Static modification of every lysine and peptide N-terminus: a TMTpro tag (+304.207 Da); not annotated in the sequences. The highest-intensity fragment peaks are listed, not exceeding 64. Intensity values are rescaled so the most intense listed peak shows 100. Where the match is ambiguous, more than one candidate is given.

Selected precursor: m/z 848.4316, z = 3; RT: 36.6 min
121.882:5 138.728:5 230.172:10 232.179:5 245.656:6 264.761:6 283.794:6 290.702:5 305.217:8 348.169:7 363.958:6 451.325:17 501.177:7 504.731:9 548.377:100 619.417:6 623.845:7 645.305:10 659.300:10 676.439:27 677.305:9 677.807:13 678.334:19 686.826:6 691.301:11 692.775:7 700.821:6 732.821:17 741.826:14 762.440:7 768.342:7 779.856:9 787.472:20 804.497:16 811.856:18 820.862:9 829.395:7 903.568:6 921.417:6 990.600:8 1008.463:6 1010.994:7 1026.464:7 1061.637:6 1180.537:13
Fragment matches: 548.38 y2, 676.44 y4, 787.47 y5-NH3, 678.33 b3, 811.86 b13-H2O²⁺, 451.33 y1, 732.82 b11-H2O²⁺, 804.50 y5, 741.83 b11²⁺, 1180.54 b9-CH4SO, 691.30 b10²⁺, 820.86 b13²⁺, 305.22 cleaved tag, 990.60 y7, 768.34 b12-H2O²⁺, 1026.46 b7, 619.42 y3, 921.42 b6-H2O, 1008.46 b7-H2O, 1061.64 y8, 903.57 y6
Leading candidate: EEDSSSSM(+15.99)AHTASVQGAPK, high, 99%
Mods: oxidation on M8
Molecular formula: C92[13C]14H173N25[15N]4O40S
Calculated monoisotopic mass: 2542.2466 Da
Error: +10.3 ppm
Matched intensity: 66%
Bonds covered: 11 of 18
Protein match: WASH complex subunit 1 (Washc1, Q8VDD8)
Taxon: Mus musculus
Measured neutral mass: 2542.273 Da

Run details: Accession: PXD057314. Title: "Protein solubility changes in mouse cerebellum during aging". The biological material was derived from Mus musculus. Enzyme used for proteolysis: trypsin. Instrument used: Orbitrap Exploris 480. Fragmentation used: HCD.